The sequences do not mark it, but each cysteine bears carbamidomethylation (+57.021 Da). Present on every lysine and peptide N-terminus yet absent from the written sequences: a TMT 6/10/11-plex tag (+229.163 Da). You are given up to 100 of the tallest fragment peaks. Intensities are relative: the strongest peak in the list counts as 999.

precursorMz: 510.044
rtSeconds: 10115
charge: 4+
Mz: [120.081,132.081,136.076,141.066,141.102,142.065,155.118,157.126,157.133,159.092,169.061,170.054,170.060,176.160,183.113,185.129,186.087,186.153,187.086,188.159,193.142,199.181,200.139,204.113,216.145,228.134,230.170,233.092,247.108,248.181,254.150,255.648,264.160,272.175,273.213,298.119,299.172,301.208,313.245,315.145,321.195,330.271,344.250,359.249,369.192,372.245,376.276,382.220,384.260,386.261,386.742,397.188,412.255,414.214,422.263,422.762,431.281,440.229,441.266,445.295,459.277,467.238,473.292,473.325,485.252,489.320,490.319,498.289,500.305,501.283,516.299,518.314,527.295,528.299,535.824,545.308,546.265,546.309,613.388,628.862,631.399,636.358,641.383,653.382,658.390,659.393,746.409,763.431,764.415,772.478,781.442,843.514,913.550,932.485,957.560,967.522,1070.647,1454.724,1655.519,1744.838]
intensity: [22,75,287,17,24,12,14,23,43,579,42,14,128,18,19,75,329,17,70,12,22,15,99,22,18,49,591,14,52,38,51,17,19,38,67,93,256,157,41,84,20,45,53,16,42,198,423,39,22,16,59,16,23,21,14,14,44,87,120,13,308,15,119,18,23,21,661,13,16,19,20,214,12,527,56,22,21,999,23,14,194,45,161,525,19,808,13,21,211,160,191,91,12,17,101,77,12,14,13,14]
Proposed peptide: AASSLLANLWQYNK
Probability correct: 99%
Modifications: only the fixed ones
Monoisotopic mass: 2036.1461 Da
Bond coverage: 13 of 13
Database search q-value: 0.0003
Protein: Plakophilin-3 (PKP3, Q9Y446)
Protein positions: 766-779
Organism: Homo sapiens
Order not shown by the fragments: none
Fragment assignments:
- 136.076: immonium Y
- 157.133: internal LA-CO
- 159.092: immonium W
- 185.129: internal LA
- 186.087: internal AN
- 200.139: internal NL-CO
- 228.134: internal NL
- 230.170: tag ion
- 273.213: a1
- 299.172: internal LAN
- 301.208: b1
- 315.145: internal WQ
- 344.250: a2
- 359.249: y1-NH3
- 372.245: b2
- 376.276: y1
- 412.255: internal LLAN
- 414.214: internal NLW
- 431.281: a3
- 441.266: b3-H2O
- 459.277: b3
- 473.292: y2-NH3
- 485.252: internal ANLW
- 490.319: y2
- 518.314: a4
- 528.299: b4-H2O
- 546.309: b4
- 631.399: a5
- 636.358: y3-NH3
- 641.383: b5-H2O
- 653.382: y3
- 659.393: b5
- 763.431: y4-H2O
- 764.415: y4-NH3
- 772.478: b6
- 781.442: y4
- 843.514: b7
- 957.560: b8
- 967.522: y5
- 1070.647: b9

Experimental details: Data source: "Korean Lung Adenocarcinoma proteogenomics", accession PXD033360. Sample source (organism): Homo sapiens. Sample details: material: lung tissue; clinical group: never-smoker lung adenocarcinoma without EGFR or ALK alteration; extract: tryptic peptides, high-pH reversed-phase fraction, global proteome; fraction: 6. Proteins were cut into peptides with trypsin. The instrument in this experiment was Q Exactive; ions were fragmented by HCD.